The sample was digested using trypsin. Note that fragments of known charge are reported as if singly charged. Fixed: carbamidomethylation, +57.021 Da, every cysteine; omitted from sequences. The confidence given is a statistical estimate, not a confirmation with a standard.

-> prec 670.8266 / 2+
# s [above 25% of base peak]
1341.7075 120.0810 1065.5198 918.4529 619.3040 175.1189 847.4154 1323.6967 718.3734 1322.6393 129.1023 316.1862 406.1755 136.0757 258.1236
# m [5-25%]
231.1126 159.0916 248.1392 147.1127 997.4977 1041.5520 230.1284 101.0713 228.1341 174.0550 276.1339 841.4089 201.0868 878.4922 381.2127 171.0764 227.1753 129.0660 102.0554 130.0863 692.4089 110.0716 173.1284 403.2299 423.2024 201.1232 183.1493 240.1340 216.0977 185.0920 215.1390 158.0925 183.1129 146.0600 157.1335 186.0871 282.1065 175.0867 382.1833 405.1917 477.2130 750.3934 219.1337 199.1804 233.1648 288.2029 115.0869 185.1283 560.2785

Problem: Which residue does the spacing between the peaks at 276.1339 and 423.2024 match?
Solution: The distance between the peaks is 147.0685, which fits the residue mass of phenylalanine (F), 147.0684.

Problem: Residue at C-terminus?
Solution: Arginine, written R.

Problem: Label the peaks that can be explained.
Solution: y1 +R 175.1189 | y3 +VE 403.2299 | y5 +SE 619.3040 | y6 +V 718.3734 | y7 +E 847.4154 | y8 +A 918.4529 | y9 +F 1065.5198 | b2 +QF 276.1339 | b3 +F 423.2024 | y1-NH3 158.0925 | b2-H2O 258.1236 | b3-H2O 405.1917 | b3-NH3 406.1755 | b4-NH3 477.2130 | a1 101.0713 | a2 248.1392 | int. AE 201.0868 | Imm-E 102.0554 | Imm-F 120.0810

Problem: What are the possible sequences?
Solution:
1) QFFAEVSEVER (confident, 99%)